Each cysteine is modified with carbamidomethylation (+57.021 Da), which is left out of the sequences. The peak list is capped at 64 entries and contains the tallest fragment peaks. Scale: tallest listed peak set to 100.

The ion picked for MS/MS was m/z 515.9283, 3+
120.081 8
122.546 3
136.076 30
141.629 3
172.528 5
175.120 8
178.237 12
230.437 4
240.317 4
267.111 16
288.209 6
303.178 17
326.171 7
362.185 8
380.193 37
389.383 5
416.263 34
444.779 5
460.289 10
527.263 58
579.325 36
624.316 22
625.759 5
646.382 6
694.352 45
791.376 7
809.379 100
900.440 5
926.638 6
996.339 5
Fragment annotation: 809.38 = y6; 527.26 = b4; 694.35 = y5; 380.19 = b3; 579.33 = y4; 416.26 = y3; 136.08 = Imm-Y; 624.32 = b5; 303.18 = y2; 267.11 = b2; 120.08 = Imm-F; 175.12 = y1; 362.19 = b3-18; 791.38 = y6-18; 326.17 = int. PID
Possible identities:
1) EHLFPIDDYLQR (prob. 99%)
Elemental formula: C71H104N18O21; Intensity explained: 84%; Species: Trichoplusia ni; Observed mass: 1544.763 Da; Order taken from the database: E1-H2

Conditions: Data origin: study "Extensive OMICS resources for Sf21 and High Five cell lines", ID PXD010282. The study's record names Spodoptera frugiperda and Trichoplusia ni. Recorded for this sample: strain: High Five; material: cells; extract: tryptic peptides, high pH reversed-phase prefractionated; method: MaxQuant Andromeda peak list, HCD FTMS. Enzyme: trypsin. The software merged each recognised isotope cluster into one peak at charge 1.